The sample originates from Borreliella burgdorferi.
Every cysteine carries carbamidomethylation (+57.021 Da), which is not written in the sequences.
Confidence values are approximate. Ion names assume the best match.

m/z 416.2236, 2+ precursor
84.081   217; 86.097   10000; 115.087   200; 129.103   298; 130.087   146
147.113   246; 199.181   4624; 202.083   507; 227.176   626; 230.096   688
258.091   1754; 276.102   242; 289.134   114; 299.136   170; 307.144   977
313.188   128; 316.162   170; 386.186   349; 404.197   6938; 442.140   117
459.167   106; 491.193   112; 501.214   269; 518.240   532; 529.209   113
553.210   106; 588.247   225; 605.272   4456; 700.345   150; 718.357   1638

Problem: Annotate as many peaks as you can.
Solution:
147.11 y1 +K
307.14 y2 +C
404.20 y3 +P
518.24 y4 +N
605.27 y5 +S
718.36 y6 +I
227.18 b2 +II
129.10 y1-H2O
130.09 y1-NH3
289.13 y2-H2O
386.19 y3-H2O
501.21 y4-NH3
588.25 y5-NH3
700.35 y6-H2O
199.18 a2
202.08 int SN
230.10 int PC-CO
258.09 int PC
299.14 int SNP
459.17 int SNPC
84.08 Imm-K-NH3
86.10 Imm-L/I

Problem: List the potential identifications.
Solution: IISNPCK, probability 99%

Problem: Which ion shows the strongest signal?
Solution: The m/z 86.097 peak is Imm-L/I, meaning the immonium ion of leucine or isoleucine.